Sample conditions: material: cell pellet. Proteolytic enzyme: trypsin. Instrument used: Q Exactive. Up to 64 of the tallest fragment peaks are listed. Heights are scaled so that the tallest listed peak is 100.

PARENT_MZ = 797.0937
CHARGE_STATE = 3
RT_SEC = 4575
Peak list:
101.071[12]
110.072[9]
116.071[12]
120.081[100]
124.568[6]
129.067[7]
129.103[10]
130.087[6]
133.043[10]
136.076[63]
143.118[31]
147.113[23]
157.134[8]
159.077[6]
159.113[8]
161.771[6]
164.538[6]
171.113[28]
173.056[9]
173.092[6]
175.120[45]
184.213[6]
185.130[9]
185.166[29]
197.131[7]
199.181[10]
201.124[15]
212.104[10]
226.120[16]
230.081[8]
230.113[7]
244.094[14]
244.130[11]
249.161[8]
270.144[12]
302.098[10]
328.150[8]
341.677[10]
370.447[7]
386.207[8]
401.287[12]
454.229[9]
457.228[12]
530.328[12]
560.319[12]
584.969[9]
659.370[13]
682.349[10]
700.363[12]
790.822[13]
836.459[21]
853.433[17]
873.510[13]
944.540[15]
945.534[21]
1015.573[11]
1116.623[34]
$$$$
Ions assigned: 175.120 [y1 +R], 401.287 [y3 +II], 530.328 [y4 +E], 659.370 [y5 +E], 873.510 [y7 +TI], 944.540 [y8 +A], 1015.573 [y9 +A], 1116.623 [y10 +T], 101.071 [a1]
ID: QQVMTQAASVTQTAATIEEIIR (confidence 90%)
Mods: none; Chemical formula: C100H173N29O36S; Monoisotopic mass: 2388.2319 Da; Precursor error: +11.5 ppm; Backbone bonds with an ion: 8 of 21; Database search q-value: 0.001; Observed mass: 2388.259 Da; Order taken from the database: Q1-Q12, T16-I17